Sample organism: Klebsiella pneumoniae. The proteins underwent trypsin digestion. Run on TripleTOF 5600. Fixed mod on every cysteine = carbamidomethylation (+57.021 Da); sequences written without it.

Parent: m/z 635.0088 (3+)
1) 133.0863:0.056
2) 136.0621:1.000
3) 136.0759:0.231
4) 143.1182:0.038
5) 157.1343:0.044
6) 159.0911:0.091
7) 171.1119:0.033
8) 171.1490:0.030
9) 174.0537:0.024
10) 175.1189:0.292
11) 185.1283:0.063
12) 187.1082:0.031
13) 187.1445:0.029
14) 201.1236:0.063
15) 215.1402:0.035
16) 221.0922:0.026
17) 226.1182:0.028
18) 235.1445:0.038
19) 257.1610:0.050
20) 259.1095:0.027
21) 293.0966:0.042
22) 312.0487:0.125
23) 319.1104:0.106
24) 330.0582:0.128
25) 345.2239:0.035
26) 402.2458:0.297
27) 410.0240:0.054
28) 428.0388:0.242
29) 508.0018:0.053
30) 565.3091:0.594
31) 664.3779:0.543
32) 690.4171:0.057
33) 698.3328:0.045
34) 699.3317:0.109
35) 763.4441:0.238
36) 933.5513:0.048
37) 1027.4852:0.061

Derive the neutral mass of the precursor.
1902.005 Da, found by subtracting 1.00728 from the m/z and multiplying the difference by 3.

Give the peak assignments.
y1+ +R	175.1189
y3+ +AV	345.2239
y4+ +G	402.2458
y5+ +Y	565.3091
y6+ +V	664.3779
y7+ +V	763.4441
y9+ +GL	933.5513
b2+ +LA	185.1283
b9+	1027.4852
y2-NH3+	257.1610
a2+	157.1343
internal AV-CO	143.1182
internal AV	171.1119
internal YG	221.0922
Y immonium	136.0759
W immonium	159.0911

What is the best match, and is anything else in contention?
* LAVQNEWEGLVVYGAVR (very high, 99%)

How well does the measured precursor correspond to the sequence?
Theory gives m/z 635.0073; the error is then +2.4 ppm.

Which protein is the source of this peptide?
Regulator of ribonuclease activity A (rraA, A6TGB9), residues 81 to 97.

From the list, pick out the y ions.
y1, y3, y4, y5, y6, y7 and y9.

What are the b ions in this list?
b2 and b9.